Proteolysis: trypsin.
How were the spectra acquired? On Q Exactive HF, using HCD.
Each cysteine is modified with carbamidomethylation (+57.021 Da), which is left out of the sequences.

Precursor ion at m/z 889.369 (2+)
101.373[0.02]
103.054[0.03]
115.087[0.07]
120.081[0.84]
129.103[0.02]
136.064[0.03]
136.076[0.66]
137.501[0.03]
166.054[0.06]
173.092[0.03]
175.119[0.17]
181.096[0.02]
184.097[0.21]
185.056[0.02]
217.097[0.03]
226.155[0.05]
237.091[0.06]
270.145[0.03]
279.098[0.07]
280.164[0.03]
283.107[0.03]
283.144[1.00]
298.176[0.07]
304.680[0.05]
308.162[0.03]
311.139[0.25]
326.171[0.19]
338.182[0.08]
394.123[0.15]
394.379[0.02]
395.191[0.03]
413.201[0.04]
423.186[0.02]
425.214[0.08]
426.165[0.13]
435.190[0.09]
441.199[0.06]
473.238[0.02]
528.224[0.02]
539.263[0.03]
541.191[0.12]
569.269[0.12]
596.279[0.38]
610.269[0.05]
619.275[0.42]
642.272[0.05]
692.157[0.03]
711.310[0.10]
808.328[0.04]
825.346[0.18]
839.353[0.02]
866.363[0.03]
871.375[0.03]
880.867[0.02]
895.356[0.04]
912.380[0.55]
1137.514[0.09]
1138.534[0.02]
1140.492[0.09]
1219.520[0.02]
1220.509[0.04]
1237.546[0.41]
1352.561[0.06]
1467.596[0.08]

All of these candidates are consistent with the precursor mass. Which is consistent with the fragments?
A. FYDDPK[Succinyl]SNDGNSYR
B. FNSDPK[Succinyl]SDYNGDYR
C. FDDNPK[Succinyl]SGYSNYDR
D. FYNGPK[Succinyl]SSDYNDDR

It's A: FYDDPK[Succinyl]SNDGNSYR. Per candidate, the matched b and y ions number 16 for A, 2 for B, 1 for C and 3 for D.

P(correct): 0.99
Assigned peaks: 120.081 = F immonium, 136.076 = Y immonium, 175.119 = y1, 279.098 = int. YD, 283.144 = a2, 298.176 = int. PK[Succinyl]-CO, 311.139 = b2, 326.171 = int. PK[Succinyl], 338.182 = y2, 394.123 = int. YDD, 395.191 = int. PK[Succinyl]S-H2O, 413.201 = int. PK[Succinyl]S, 425.214 = y3, 426.165 = b3, 441.199 = int. DPK[Succinyl], 541.191 = b4, 596.279 = y5, 610.269 = y10-H2O++, 619.275 = y10++, 642.272 = int. PK[Succinyl]SND, 711.310 = y6, 808.328 = y7-NH3, 825.346 = y7, 866.363 = b6, 895.356 = y8-NH3, 912.380 = y8, 1140.492 = y9, 1220.509 = y10-NH3, 1237.546 = y10, 1352.561 = y11, 1467.596 = y12